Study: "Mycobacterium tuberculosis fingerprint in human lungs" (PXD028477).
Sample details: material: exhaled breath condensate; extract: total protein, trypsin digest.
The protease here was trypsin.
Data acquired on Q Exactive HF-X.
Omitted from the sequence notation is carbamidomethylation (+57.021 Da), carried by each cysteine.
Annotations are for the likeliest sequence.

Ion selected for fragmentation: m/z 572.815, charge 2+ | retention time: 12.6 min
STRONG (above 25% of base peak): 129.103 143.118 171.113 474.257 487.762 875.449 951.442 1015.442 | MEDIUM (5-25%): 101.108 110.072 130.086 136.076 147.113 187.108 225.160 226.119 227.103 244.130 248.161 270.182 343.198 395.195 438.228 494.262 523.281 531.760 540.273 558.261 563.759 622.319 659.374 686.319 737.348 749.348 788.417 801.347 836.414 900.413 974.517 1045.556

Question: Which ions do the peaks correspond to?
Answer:
| m/z | ion |
|---|---|
| 147.113 | y1 |
| 474.257 | y4 |
| 659.374 | y6 |
| 788.417 | y7 |
| 875.449 | y8 |
| 438.228 | y8 2+ |
| 974.517 | y9 |
| 487.762 | y9 2+ |
| 1045.556 | y10 |
| 523.281 | y10 2+ |
| 171.113 | b2 |
| 270.182 | b3 |
| 129.103 | y1-H2O |
| 130.086 | y1-NH3 |
| 143.118 | a2 |
| 187.108 | internal VS |
| 101.108 | immonium K |

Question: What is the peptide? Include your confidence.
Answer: VAVSEGKPTEK
Reliability: 99%
Not ruled out: none